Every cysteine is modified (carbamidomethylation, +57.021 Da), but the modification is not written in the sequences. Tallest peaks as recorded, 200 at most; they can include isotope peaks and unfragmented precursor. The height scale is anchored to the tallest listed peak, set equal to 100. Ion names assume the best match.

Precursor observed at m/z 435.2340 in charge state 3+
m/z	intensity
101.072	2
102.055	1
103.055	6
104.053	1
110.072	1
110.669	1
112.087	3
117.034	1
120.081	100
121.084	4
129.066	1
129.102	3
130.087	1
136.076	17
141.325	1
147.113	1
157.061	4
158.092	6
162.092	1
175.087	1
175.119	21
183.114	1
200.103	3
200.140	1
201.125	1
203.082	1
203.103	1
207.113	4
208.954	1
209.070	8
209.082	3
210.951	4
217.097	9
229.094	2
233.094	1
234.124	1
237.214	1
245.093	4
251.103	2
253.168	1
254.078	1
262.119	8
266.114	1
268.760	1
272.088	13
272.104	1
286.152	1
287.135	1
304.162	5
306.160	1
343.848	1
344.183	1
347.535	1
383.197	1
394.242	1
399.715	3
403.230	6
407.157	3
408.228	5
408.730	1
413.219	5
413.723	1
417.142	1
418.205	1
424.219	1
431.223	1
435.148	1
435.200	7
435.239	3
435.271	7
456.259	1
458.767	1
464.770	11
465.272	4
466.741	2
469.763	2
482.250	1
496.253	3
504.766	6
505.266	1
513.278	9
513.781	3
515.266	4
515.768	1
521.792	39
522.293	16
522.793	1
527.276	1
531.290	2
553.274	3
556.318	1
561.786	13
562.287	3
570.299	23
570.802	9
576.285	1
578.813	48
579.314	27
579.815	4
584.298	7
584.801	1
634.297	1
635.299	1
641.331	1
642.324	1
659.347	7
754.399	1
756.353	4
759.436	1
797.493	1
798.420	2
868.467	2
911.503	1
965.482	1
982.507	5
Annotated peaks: 101.072 -> imm Q, 102.055 -> imm E, 112.087 -> imm R-NH3, 120.081 -> imm F, 121.084 -> imm F+i, 158.092 -> y1-NH3, 175.119 -> y1, 229.094 -> int(NN), 234.124 -> a2, 245.093 -> b2-NH3, 262.119 -> b2, 286.152 -> y2-H2O, 287.135 -> y2-NH3, 304.162 -> y2, 399.715 -> y6-NH3(2+), 403.230 -> y3, 408.228 -> y6(2+), 408.730 -> y6(2+)+i, 456.259 -> y7-NH3(2+), 464.770 -> y7(2+), 465.272 -> y7(2+)+i, 513.278 -> y4-H2O, 521.792 -> y8(2+), 522.293 -> y8(2+)+i, 522.793 -> y8(2+)+2i, 531.290 -> y4, 570.299 -> y9-NH3(2+), 570.802 -> y9-NH3(2+)+i, 578.813 -> y9(2+), 579.314 -> y9(2+)+i, 579.815 -> y9(2+)+2i, 641.331 -> y5-H2O, 642.324 -> y5-NH3, 659.347 -> y5, 798.420 -> y6-NH3, 911.503 -> y7-NH3
Peptide candidates:
1. FNNLRQQVER (0.99)
Modified residues: none
Elemental formula: C55H90N20O17
Share of listed intensity explained: 65%
Bonds covered: 9 of 9
Species: Homo sapiens
Neutral mass: 1302.680 Da
Order not shown by the fragments: none

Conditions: Species: Homo sapiens. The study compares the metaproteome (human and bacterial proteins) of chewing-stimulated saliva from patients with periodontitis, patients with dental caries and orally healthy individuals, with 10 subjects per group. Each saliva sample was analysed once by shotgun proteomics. Recorded for this sample: material: stimulated saliva; extract: LysC and trypsin digest; method: nano-LC C18 reversed phase, Q Exactive HF, top12 DDA HCD. The protease here was trypsin. Dissociation method: HCD.